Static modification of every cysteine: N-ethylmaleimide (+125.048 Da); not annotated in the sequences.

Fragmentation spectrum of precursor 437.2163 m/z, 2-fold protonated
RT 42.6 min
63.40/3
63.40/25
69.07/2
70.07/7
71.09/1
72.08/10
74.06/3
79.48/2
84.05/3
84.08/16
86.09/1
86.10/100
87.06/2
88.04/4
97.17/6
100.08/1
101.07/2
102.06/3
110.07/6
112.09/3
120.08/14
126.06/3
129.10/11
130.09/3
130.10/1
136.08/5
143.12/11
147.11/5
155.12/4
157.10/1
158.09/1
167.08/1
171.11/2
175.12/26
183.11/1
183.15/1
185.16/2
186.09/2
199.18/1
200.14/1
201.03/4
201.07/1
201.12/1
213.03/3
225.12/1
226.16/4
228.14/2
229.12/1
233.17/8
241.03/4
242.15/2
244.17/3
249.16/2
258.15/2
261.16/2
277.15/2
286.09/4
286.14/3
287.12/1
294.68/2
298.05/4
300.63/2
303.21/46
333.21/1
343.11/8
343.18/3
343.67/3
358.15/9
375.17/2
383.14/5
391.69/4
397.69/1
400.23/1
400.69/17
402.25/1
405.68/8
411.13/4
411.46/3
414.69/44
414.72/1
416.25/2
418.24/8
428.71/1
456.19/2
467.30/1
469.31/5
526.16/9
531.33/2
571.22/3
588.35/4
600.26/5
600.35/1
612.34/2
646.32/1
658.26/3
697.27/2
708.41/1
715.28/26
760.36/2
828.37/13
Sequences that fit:
* CGGIDKR - 99%
PTMs: only the fixed ones
Precursor error: +0.7 ppm
Explained intensity: 38%
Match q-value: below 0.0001
Observed mass: 872.418 Da
Order not shown by the fragments: C1-G2
Matched peaks: 84.08: immonium K-NH3; 86.10: immonium L/I; 88.04: immonium D; 112.09: immonium R-NH3; 158.09: y1-NH3; 175.12: y1; 201.07: a1; 228.14: int. GGI; 286.09: b2; 286.14: int. GID; 294.68: y5²⁺; 303.21: y2; 343.11: b3; 400.23: y3-H2O; 418.24: y3; 456.19: b4; 531.33: y4; 571.22: b5; 588.35: y5

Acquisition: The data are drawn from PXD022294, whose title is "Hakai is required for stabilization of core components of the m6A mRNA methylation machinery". Sample organism: Drosophila melanogaster. Conditions of this sample: strain: S2R+; material: cells; genotype: control knockdown (lacZ dsRNA). Proteins were cut into peptides with trypsin. Instrument = Q Exactive Plus; fragmentation = HCD.